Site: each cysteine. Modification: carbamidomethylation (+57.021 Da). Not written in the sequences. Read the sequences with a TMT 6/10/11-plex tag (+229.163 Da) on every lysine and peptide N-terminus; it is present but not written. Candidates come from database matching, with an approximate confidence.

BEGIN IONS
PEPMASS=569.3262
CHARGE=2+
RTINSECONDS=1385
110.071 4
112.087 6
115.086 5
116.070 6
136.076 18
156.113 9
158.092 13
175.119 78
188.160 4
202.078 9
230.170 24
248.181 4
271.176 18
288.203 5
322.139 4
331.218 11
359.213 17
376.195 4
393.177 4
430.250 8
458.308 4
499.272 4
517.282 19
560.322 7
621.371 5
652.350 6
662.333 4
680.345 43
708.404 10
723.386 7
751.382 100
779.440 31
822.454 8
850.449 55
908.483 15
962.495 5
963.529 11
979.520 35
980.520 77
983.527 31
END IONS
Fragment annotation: 112.09 (imm(R-NH3)), 136.08 (imm(Y)), 158.09 (y1-NH3), 175.12 (y1), 230.17 (tag ion), 271.18 (y2-NH3), 288.20 (y2), 322.14 (int. ASY), 331.22 (a1), 359.21 (b1), 393.18 (int. ASYA), 430.25 (b2), 458.31 (y4), 499.27 (b3-H2O), 517.28 (b3), 560.32 (p-H2O^2+), 621.37 (y5), 652.35 (a4), 662.33 (b4-H2O), 680.35 (b4), 708.40 (y6), 723.39 (a5), 751.38 (b5), 779.44 (y7), 822.45 (a6), 850.45 (b6), 963.53 (b7)
Top hit: EASYAVLR
How sure: almost certain, 99%
Competing matches: none close
Calculated monoisotopic mass: 1136.6393 Da; Explained intensity: 71%; Cleavages seen: 7 of 7; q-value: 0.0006; Neutral mass: 1136.638 Da; Order not fixed by the main ion series: none

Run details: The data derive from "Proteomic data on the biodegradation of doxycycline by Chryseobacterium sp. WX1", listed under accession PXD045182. The sample is from Chryseobacterium sp. P567. Sample details: strain: WX1; material: cells; time: 24 h; medium: doxycycline degradation medium. Digestion protease: trypsin. Acquisition details: instrument Orbitrap Exploris 480, fragmentation HCD.